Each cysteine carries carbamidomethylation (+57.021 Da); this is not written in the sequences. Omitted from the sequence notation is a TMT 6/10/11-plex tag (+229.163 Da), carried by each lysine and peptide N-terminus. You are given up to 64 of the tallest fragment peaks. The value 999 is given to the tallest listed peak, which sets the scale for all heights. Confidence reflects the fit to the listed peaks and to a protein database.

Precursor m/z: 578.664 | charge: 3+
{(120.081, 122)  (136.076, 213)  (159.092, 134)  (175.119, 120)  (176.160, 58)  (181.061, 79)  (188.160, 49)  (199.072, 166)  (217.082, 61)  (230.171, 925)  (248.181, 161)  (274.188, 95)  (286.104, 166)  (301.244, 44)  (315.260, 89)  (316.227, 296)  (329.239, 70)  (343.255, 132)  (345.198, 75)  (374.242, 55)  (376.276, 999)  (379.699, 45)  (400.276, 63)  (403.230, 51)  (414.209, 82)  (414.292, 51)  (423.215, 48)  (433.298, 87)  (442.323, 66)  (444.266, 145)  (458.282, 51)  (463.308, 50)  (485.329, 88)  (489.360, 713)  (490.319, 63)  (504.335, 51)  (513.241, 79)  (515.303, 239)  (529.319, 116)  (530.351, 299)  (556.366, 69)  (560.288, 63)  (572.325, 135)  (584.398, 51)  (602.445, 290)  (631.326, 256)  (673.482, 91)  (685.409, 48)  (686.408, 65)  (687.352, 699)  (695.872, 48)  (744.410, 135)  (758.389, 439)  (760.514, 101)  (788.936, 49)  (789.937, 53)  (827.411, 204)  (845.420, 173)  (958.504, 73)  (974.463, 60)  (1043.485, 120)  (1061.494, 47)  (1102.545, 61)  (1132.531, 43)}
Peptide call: DVAGDASESALLK [99%]
PTMs: only the fixed ones; Share of listed intensity explained: 58%; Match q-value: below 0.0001; Protein: Sodium/potassium-transporting ATPase subunit alpha-3 (Atp1a3, Q6PIC6); Protein's organism: Mus musculus; Precursor neutral mass: 1732.970 Da; Residues whose order the peaks leave open: none
Identified fragments: y_1 +K (376.276), y_2 +L (489.360), y_3 +L (602.445), y_4 +A (673.482), y_5 +S (760.514), b_1 +D (345.198), b_2 +V (444.266), b_3 +A (515.303), b_4 +G (572.325), b_5 +D (687.352), b_6 +A (758.389), b_7 +S (845.420), b_8 +E (974.463), b_9 +S (1061.494), b_10 +A (1132.531), b_7-H2O (827.411), b_9-H2O (1043.485), internal SE-H2O (199.072), internal SE (217.082), cleaved tag (230.171)

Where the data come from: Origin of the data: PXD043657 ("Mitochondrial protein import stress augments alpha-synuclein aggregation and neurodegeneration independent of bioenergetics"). The sample under study is from Mus musculus. Triton X-100 insoluble spinal cord fraction, EasyPep trypsin/Lys-C digestion, TMT labelling, pooled, high-pH reversed-phase fractionation into 8 fractions, 135 min nanoLC gradient, Orbitrap Fusion Lumos, MS2 at 50k resolution. Recorded for this sample: material: spinal cord, Triton X-100 insoluble fraction; extract: 0.5% Triton X-100 insoluble fraction. Digestion enzyme: trypsin. The instrument in this experiment was Orbitrap Fusion Lumos.